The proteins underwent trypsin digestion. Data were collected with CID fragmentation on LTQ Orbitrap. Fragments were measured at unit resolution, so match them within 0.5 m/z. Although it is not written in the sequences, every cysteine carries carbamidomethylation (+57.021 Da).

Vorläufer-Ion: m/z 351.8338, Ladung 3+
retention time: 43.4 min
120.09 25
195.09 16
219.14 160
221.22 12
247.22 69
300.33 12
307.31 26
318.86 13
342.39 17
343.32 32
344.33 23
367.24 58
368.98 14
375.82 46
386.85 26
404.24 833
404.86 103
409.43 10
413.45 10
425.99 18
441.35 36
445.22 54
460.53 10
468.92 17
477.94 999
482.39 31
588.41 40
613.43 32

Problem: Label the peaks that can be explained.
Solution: y4 = 482.39, y5 +M = 613.43, y5^2 = 307.31, y6^2 +H = 375.82, y7^2 +G = 404.24, y8^2 +F = 477.94, b2 +VF = 247.22, b4 +GH = 441.35, a2 = 219.14, immonium F = 120.09

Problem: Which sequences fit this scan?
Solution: VFGHMDYGK
Certainty: 0.99

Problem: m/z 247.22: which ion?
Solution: At m/z 247.22 the ion is b2, which denotes the first 2 residues (VF), charge 1+.

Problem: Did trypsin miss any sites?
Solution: No, none.

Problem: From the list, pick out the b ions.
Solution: b2 and b4.

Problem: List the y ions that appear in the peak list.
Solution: y4, y5, y6, y7 and y8.